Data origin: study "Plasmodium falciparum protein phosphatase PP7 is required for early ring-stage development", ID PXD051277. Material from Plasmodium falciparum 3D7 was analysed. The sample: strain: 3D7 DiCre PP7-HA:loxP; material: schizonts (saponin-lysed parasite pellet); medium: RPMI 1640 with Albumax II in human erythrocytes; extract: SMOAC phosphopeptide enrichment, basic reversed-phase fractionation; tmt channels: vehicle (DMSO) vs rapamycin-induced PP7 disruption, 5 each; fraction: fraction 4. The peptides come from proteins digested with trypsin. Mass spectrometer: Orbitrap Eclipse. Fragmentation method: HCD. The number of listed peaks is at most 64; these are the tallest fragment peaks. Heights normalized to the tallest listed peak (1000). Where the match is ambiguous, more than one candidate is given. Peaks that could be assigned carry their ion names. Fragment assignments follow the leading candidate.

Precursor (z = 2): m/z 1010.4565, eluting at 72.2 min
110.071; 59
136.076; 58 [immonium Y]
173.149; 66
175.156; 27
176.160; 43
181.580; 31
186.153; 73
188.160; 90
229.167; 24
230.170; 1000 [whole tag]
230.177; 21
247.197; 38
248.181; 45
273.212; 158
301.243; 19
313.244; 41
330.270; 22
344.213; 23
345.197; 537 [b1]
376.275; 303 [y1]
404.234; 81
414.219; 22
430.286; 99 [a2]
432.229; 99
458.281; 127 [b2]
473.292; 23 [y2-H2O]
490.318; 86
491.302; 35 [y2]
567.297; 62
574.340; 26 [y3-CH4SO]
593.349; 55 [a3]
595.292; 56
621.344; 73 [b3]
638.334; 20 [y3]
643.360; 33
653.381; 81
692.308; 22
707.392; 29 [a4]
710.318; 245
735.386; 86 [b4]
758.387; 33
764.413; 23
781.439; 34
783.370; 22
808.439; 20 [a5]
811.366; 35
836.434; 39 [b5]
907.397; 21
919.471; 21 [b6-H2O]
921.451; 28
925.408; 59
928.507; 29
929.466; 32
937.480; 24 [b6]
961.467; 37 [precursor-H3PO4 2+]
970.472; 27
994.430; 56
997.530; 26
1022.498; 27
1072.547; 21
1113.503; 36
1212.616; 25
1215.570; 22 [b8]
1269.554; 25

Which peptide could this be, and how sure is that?
(+229.16)-DIYNTTYDS(+79.97)M(+15.99)DK(+229.16) (good, 95%)

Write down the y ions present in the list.
y1, y2 and y3.

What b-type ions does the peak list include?
b1, b2, b3, b4, b5, b6 and b8.

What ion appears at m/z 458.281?
The signal at m/z 458.281 corresponds to b2, namely the first 2 residues (DI), charge 1+.

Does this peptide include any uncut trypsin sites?
The peptide contains none.